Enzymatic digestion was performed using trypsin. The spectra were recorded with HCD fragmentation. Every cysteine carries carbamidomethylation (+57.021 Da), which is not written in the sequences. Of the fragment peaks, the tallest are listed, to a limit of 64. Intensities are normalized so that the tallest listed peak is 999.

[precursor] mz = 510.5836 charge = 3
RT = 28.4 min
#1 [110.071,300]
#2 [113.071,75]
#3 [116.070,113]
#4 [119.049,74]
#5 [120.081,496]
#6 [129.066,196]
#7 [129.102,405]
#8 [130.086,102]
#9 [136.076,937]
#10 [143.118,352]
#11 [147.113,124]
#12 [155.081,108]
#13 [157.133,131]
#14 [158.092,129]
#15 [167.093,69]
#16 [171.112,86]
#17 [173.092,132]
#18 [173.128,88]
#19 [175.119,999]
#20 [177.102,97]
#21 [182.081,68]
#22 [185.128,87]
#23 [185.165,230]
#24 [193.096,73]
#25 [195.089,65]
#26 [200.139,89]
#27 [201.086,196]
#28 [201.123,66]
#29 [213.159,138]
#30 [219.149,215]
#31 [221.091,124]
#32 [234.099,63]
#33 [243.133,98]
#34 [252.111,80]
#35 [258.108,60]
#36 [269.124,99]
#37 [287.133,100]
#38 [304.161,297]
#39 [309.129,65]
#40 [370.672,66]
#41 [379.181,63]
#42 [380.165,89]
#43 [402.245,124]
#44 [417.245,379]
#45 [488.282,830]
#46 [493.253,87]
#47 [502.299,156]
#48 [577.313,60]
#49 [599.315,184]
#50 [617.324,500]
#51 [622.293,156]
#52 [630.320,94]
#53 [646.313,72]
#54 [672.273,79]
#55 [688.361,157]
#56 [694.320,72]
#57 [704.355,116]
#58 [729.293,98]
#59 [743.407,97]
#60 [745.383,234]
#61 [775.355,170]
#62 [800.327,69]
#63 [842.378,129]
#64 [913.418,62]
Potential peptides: {"VGGHAAEYGAEALER": "55%", "IGGHGAEYGAEALER": "30%"}
Observed mass: 1528.729 Da
Fragment matches for the first candidate:
mz,ion
110.071,H immonium
129.066,internal-GA
129.102,a2
136.076,Y immonium
157.133,internal-AL-CO
158.092,y1-NH3
167.093,internal-GH-CO
173.092,internal-AE-CO
175.119,y1
185.128,internal-AL
193.096,internal-YG-CO
195.089,internal-GH
201.086,internal-AE
221.091,internal-YG
243.133,internal-LE
252.111,internal-GGH
258.108,internal-GAE
287.133,y2-NH3
304.161,y2
417.245,y3
488.282,y4
493.253,b6
599.315,y5-H2O
617.324,y5
622.293,b7
688.361,y6
745.383,y7
842.378,b9
913.418,b10